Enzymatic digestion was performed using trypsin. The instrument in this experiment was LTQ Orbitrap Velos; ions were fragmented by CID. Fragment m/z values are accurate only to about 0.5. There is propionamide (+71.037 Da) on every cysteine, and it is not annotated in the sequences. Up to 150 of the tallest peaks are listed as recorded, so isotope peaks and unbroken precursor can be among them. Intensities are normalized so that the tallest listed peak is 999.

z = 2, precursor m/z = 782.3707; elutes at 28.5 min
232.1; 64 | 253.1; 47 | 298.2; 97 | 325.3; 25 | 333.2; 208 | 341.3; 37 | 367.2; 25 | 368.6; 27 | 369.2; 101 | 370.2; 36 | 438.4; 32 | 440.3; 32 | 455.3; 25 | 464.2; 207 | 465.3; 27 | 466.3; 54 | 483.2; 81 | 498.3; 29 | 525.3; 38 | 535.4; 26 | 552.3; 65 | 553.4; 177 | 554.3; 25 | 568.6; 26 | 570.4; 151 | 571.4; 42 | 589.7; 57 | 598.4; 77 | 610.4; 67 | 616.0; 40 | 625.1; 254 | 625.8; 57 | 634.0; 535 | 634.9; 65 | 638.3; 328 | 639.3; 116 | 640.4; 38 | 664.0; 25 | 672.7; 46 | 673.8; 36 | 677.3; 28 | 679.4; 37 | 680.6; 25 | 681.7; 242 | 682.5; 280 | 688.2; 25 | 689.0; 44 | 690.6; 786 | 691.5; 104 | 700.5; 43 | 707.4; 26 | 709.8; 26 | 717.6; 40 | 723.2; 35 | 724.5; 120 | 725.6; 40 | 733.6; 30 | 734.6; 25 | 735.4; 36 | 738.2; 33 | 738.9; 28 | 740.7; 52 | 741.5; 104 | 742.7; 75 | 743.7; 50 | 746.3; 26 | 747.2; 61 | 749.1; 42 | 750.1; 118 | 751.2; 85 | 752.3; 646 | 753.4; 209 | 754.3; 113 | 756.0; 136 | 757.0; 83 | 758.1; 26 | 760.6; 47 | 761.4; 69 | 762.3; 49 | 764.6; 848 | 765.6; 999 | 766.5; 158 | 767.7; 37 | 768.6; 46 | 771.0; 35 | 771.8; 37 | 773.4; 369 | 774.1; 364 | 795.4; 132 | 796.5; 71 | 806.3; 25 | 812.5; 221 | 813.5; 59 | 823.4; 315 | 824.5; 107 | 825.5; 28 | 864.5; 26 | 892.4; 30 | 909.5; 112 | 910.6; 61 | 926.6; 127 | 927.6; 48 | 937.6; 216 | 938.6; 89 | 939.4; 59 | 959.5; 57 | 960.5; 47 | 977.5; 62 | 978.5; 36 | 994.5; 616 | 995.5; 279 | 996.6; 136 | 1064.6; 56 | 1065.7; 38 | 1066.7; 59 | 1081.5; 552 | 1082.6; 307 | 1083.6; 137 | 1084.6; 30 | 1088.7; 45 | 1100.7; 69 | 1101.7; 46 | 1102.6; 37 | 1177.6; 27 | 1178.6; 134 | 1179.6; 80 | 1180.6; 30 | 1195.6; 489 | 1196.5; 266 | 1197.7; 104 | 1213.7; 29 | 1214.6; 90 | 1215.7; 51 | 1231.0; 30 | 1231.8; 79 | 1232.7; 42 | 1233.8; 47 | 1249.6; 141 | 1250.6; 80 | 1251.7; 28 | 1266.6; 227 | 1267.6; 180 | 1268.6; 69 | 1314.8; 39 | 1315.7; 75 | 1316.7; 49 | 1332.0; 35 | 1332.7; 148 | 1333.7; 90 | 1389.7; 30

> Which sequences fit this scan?
ALIANSGNANCMTGR
Estimated confidence: 0.99

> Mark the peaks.
m/z 298.2: b3
m/z 333.2: y3
m/z 341.3: a4
m/z 369.2: b4
m/z 370.2: b4 13C
m/z 464.2: y4
m/z 466.3: b5-NH3
m/z 483.2: b5
m/z 552.3: b6-H2O
m/z 553.4: b6-NH3
m/z 554.3: b6-NH3 13C
m/z 570.4: b6
m/z 571.4: b6 13C
m/z 610.4: b7-NH3
m/z 634.0: y12²⁺
m/z 638.3: y5
m/z 639.3: y5 13C
m/z 690.6: y13²⁺
m/z 724.5: b8-NH3
m/z 725.6: b8-NH3 13C
m/z 735.4: y6-NH3
m/z 741.5: b8
m/z 752.3: y6
m/z 753.4: y6 13C
m/z 773.4: precursor-H2O²⁺
m/z 795.4: b9-NH3
m/z 796.5: b9-NH3 13C
m/z 812.5: b9
m/z 813.5: b9 13C
m/z 823.4: y7
m/z 824.5: y7 13C
m/z 909.5: b10-NH3
m/z 910.6: b10-NH3 13C
m/z 926.6: b10
m/z 927.6: b10 13C
m/z 937.6: y8
m/z 938.6: y8 13C
m/z 977.5: y9-NH3
m/z 978.5: y9-NH3 13C
m/z 994.5: y9
m/z 995.5: y9 13C
m/z 1081.5: y10
m/z 1082.6: y10 13C
m/z 1100.7: b11
m/z 1101.7: b11 13C
m/z 1177.6: y11-H2O
m/z 1178.6: y11-NH3
m/z 1179.6: y11-NH3 13C
m/z 1195.6: y11
m/z 1196.5: y11 13C
m/z 1213.7: b12-H2O
m/z 1214.6: b12-NH3
m/z 1215.7: b12-NH3 13C
m/z 1249.6: y12-NH3
m/z 1250.6: y12-NH3 13C
m/z 1266.6: y12
m/z 1267.6: y12 13C
m/z 1332.7: b13
m/z 1333.7: b13 13C
m/z 1389.7: b14

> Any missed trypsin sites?
Missed sites: 0.

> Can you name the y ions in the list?
y3, y4, y5, y6, y7, y8, y9, y10, y11, y12 and y13.

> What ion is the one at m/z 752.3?
The peak at m/z 752.3 is assigned to y6, which represents the last 6 residues (NCMTGR), charge 1+.

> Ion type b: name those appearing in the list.
b3, b4, b5, b6, b8, b9, b10, b11, b13 and b14.